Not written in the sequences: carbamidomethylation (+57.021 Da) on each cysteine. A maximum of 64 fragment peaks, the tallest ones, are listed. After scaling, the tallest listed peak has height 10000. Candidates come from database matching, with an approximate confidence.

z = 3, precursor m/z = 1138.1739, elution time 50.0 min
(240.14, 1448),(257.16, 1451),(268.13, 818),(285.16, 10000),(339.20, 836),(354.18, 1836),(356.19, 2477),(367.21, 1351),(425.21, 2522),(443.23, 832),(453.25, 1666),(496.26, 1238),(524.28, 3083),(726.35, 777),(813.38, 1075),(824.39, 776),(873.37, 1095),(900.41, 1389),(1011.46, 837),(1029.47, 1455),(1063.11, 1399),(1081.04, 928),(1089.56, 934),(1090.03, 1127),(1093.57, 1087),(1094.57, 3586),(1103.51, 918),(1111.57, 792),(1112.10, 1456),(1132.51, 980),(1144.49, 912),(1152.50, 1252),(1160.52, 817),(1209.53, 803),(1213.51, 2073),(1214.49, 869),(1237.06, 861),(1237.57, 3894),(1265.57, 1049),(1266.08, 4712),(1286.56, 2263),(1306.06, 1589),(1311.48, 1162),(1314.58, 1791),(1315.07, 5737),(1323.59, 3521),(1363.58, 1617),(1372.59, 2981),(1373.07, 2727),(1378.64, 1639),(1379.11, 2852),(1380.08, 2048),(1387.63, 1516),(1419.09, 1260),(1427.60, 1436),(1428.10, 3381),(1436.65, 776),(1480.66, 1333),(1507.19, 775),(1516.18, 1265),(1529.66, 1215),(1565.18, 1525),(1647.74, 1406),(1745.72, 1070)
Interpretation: NAVASVQNGPGGGPSSSSIGSASK[Label:2H(4)]S[Phospho]DESSTEETDK[Label:2H(4)] (strong, 85%); other (very weak, 15%)
PTMs: a SILAC label on K24, phosphorylation on S25 and a SILAC label on K35
Precursor error: -1.2 ppm
Explained intensity: 60%
Bonds covered: 16 of 34
Source protein: THO complex subunit 2 (THOC2, Q8NI27)
Location: 1195-1229
Taxon: Homo sapiens
Order taken from the database: N1-V3, V6-N8, P10-G11, P14-I19, G20-K24, T30-E31, T33-K35
Fragment annotation: a3 257.16 | b3-NH3 268.13 | b3 285.16 | b4 356.19 | y3 367.21 | b5-H2O 425.21 | b5 443.23 | y4 496.26 | b6-H2O 524.28 | y6 726.35 | y7 813.38 | b9-NH3 824.39 | y16++ 873.37 | y8 900.41 | y9 1029.47 | y22-H3PO4++ 1103.51 | parent-NH3+++ 1132.51 | y10 1144.49 | y22++ 1152.50 | y24-H3PO4++ 1160.52 | y24++ 1209.53 | y11-H3PO4 1213.51 | y26-H3PO4++ 1237.57 | y27-H3PO4++ 1266.08 | y26++ 1286.56 | y27-H2O++ 1306.06 | y11 1311.48 | y27++ 1315.07 | y28-NH3++ 1363.58 | y29-NH3++ 1427.60 | y29-NH3++ isotope 1428.10 | y30-H3PO4++ 1436.65 | b33-H2O++ 1565.18 | y16-H3PO4 1647.74 | y16 1745.72

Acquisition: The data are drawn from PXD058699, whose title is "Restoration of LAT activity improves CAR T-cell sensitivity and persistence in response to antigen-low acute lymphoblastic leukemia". This sample is of Homo sapiens origin. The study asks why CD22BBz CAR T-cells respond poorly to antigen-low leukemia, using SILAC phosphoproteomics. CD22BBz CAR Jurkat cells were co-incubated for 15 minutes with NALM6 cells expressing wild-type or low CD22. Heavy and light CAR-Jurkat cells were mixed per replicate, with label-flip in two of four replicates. The sample: strain: Jurkat (CD22BBz CAR clone) co-incubated with NALM6; material: cells; time: 15 min co-incubation; extract: phosphopeptides (TiO2 and Fe-NTA enrichment); fraction: high pH fraction 11. The protease used was trypsin. Instrument and fragmentation method: Q Exactive HF-X, HCD.